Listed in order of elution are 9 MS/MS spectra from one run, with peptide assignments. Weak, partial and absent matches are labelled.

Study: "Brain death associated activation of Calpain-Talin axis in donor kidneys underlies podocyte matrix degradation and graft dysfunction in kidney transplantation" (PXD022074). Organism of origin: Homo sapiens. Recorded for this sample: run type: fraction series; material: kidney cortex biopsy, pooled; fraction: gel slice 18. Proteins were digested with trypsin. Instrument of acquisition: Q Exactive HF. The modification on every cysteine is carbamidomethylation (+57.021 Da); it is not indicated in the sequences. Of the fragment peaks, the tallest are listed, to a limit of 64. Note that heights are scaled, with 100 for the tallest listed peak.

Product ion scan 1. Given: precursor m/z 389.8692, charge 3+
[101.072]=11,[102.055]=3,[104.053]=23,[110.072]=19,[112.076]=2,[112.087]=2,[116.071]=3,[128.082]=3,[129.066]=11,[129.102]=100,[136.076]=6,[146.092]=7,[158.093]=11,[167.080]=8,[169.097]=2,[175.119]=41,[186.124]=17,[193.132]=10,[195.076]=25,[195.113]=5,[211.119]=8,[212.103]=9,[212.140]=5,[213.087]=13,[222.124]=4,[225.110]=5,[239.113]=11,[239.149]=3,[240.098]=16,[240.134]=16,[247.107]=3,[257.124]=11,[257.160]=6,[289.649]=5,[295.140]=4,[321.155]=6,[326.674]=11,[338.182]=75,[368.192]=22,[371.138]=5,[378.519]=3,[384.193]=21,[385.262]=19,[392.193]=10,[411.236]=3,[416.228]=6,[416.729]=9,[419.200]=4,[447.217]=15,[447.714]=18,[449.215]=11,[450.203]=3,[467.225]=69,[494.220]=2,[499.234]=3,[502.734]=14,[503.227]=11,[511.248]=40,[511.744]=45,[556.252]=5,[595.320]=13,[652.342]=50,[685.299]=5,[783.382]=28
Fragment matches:
175.119  y1 +R
338.182  y2 +Y
467.225  y3 +E
595.320  y4 +K
652.342  y5 +G
326.674  y5^2
783.382  y6 +M
392.193  y6^2
257.160  b2 +KQ
158.093  y1-NH3
321.155  y2-NH3
449.215  y3-H2O
450.203  y3-NH3
225.110  y3-H2O^2
289.649  y4-NH3^2
447.217  y7-H2O^2
447.714  y7-NH3^2
511.248  y8-H2O^2
511.744  y8-NH3^2
239.149  b2-H2O
240.134  b2-NH3
368.192  b3-NH3
499.234  b4-NH3
556.252  b5-NH3
384.193  parent-NH3^3
186.124  int(GK)
257.124  int(QQ)
101.072  immonium Q
102.055  immonium E
104.053  immonium M
112.087  immonium R-NH3
136.076  immonium Y
Possible sequences:
1. KQQMGKEYR [secure, 99%]
Modified residues: none
Chemical formula: C49H82N16O15S
Intensity explained: 64%

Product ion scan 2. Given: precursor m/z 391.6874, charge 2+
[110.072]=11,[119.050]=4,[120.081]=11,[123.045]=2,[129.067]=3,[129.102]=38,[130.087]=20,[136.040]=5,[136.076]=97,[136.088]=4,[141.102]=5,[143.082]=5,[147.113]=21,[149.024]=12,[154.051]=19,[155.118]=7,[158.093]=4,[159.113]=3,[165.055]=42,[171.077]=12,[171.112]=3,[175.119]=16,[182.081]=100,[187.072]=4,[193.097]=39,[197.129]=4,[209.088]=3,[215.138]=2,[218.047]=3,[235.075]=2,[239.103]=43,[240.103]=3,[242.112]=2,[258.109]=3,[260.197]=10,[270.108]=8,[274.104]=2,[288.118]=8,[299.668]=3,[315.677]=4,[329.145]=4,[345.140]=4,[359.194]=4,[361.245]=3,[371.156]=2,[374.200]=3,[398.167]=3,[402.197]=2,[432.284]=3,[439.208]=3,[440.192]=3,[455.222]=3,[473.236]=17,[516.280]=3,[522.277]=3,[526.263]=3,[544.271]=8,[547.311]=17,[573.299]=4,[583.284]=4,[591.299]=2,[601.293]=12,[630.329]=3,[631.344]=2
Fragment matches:
182.081  y1 +Y
239.103  y2 +G
402.197  b4
473.236  b5 +A
544.271  b6 +A
601.293  b7 +G
455.222  b5-H2O
526.263  b6-H2O
583.284  b7-H2O
516.280  a6
573.299  a7
129.067  int(AG)
143.082  int(AA)
187.072  int(GE)
258.109  int(GEA)
274.104  int(SGE)
329.145  int(GEAA)
345.140  int(SGEA)
136.076  immonium Y
Possible sequences:
1. KSGEAAGY [probable, 95%]
Modified residues: none
Chemical formula: C33H51N9O13
Intensity explained: 46%

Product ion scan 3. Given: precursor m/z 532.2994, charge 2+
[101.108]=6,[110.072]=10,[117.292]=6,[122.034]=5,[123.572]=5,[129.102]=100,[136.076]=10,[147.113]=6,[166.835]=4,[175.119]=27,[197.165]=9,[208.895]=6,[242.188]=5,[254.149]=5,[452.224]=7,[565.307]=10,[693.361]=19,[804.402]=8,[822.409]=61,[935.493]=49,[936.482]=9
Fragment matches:
175.119  y1 +R
452.224  y3 +YN
565.307  y4 +L
693.361  y5 +Q
822.409  y6 +E
935.493  y7 +L
242.188  b2 +KL
804.402  y6-H2O
101.108  a1
136.076  immonium Y
Possible sequences:
1. KLEQLYNR [secure, 99%]
Modified residues: none
Chemical formula: C47H78N14O14
Intensity explained: 55%

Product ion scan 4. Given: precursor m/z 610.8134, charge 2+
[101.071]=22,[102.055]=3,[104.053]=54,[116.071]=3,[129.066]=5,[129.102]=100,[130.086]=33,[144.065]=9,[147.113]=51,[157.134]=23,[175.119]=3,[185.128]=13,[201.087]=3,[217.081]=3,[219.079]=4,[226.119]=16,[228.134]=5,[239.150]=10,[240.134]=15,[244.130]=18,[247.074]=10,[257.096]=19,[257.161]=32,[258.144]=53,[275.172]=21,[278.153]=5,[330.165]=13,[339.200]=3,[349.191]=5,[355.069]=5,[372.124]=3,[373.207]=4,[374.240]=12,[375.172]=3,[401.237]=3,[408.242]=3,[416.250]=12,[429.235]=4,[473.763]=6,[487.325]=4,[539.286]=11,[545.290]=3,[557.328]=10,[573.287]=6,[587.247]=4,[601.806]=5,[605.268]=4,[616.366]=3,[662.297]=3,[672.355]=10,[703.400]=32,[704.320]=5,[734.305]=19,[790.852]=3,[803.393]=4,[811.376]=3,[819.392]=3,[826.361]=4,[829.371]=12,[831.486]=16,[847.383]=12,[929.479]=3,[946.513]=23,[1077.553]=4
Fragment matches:
147.113  y1 +K
275.172  y2 +Q
374.240  y3 +V
487.325  y4 +L
616.366  y5 +E
703.400  y6 +S
831.486  y7 +K
416.250  y7^2
946.513  y8 +D
473.763  y8^2
1077.553  y9 +M
539.286  y9^2
144.065  b1 +[Acetyl]-T
605.268  b5
734.305  b6 +E
847.383  b7 +L
129.102  y1-H2O
130.086  y1-NH3
257.161  y2-H2O
258.144  y2-NH3
929.479  y8-NH3
257.096  b2-H2O
372.124  b3-H2O
587.247  b5-H2O
829.371  b7-H2O
116.071  a1
819.392  a7
601.806  parent-H2O^2
217.081  int(SE)
219.079  int(MD-CO)
228.134  int(VQ)
244.130  int(DK)
247.074  int(MD)
330.165  int(SEL)
375.172  int(MDK)
429.235  int(SELV)
101.071  immonium Q
102.055  immonium E
104.053  immonium M
Possible sequences:
1. [Acetyl]-TMDKSELVQK [secure, 99%]
Modified residues: acetylation on the N-terminus
Chemical formula: C51H89N13O19S
Intensity explained: 79%

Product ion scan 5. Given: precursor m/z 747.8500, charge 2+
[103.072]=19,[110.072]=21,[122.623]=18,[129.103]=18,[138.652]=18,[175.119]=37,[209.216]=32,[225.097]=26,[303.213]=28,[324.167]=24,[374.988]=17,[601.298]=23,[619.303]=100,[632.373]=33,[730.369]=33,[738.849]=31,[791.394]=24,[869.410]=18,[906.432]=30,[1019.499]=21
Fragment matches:
175.119  y1 +R
303.213  y2 +K
791.394  y6
906.432  y7 +D
1019.499  y8 +L
738.849  parent-H2O^2
Possible sequences:
1. QAEM[Oxidation]LDDLMEKR [probable, 90%]
Modified residues: oxidation on M4
Chemical formula: C60H103N17O23S2
Intensity explained: 30%

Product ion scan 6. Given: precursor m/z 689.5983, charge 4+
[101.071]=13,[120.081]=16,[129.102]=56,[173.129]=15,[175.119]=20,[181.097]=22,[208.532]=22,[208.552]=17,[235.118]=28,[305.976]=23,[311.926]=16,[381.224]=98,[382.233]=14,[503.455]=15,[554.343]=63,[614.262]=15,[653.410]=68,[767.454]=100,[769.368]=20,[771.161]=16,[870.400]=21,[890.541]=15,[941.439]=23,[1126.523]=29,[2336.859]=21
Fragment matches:
381.224  y3 +PHK
769.368  y6 +WSD
870.400  y7 +T
941.439  y8 +A
1126.523  y10 +GQ
554.343  b5
653.410  b6 +V
767.454  b7 +N
129.102  y1-H2O
235.118  int(PH)
101.071  immonium Q
Possible sequences:
1. IRVNAVNPTVVM[Oxidation]TSMGQATWSDPHK [uncertain, 60%]
2. IRVNAVNPTVVMTSM[Oxidation]GQATWSDPHK [outside chance, 30%]

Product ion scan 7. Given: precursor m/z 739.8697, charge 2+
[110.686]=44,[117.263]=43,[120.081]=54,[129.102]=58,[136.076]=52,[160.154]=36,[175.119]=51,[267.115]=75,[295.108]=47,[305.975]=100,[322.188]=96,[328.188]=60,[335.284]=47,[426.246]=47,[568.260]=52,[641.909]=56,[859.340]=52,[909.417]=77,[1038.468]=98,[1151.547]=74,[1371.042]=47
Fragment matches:
175.119  y1 +R
322.188  y2 +F
568.260  y4 +MD
909.417  y7 +NQV
1038.468  y8 +E
1151.547  y9 +I
328.188  b3 +VDI
120.081  immonium F
Possible sequences:
1. VDIIENQVMDFR [secure, 99%]
Modified residues: none
Chemical formula: C64H103N17O21S
Intensity explained: 44%

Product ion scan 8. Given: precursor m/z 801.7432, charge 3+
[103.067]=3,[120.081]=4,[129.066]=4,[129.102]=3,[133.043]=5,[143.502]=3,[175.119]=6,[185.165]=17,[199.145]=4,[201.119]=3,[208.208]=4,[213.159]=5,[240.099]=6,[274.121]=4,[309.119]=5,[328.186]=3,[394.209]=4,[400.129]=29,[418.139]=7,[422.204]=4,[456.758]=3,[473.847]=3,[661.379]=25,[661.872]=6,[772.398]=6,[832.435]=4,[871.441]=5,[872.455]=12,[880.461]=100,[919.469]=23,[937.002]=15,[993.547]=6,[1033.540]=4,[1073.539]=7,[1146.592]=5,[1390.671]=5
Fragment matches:
175.119  y1 +R
661.379  y10^2
880.461  y14^2
937.002  y15^2 +L
993.547  y16^2 +L
418.139  b3 +EQC
240.099  b2-H2O
400.129  b3-H2O
274.121  int(CL)
133.043  immonium C(cam)
Possible sequences:
1. EQCLLPPEDSRLWQYLLSR [probable, 90%]
Modified residues: only the fixed ones
Chemical formula: C107H167N29O32S
Intensity explained: 57%
Probable second peptide in the scan: LVDQNIFSFYLSR, 2+, precursor 801.42. Ions: b2 213.159, b3 328.186, y6 772.398, y7 919.469, y9 1146.592

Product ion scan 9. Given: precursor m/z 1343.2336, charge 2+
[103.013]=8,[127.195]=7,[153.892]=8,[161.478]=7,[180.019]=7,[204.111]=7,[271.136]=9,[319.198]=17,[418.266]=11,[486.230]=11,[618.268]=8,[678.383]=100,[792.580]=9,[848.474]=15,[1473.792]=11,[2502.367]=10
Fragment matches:
319.198  y3 +ATK
418.266  y4 +V
678.383  y6 +PY
1473.792  y15
486.230  b5
Possible sequences:
1. SQGNVINISSLVGAIGQAQAVPYVATK [uncertain, 60%]